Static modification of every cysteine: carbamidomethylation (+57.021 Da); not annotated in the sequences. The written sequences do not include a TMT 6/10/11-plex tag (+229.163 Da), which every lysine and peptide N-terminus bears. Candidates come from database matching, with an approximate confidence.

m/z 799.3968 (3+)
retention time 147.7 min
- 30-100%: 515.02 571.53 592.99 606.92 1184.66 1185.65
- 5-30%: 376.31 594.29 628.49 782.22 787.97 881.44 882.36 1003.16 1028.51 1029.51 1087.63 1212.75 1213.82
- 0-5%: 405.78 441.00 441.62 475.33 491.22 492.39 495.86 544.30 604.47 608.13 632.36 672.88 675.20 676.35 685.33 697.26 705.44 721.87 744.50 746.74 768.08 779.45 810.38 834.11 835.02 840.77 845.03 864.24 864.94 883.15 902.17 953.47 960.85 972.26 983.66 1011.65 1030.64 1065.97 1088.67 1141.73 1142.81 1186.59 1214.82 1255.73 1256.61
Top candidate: CCFLAFLAPPPQEEFQGR (probable, 90%)
Chemical formula: C106[13C]4H163N26[15N]O29S2
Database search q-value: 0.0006
Cleavage: one end was not made by the enzyme
Assigned peaks: b(6)^2+ 515.02, y(9)^2+ 544.30, b(7)^2+ 571.53, y(10)^2+ 592.99, b(8)^2+ 606.92, y(11)^2+ 628.49, b(3) 697.26, b(4) 810.38, b(5) 881.44, b(5) 13C 882.36, b(6) 1028.51, b(6) 13C 1029.51, y(9) 1087.63, y(9) 13C 1088.67, b(7) 1141.73, b(7) 13C 1142.81, y(10) 1184.66, y(10) 13C 1185.65, b(8) 1212.75, b(8) 13C 1213.82, y(11) 1255.73

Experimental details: This sample is of Paratrimastix pyriformis origin. Sample conditions: material: cells; tmt channels: differential centrifugation subcellular fractions (LOPIT). The peptides come from proteins digested with trypsin. Spectra from Orbitrap Fusion, fragmentation method CID. Fragment m/z values are accurate only to about 0.5.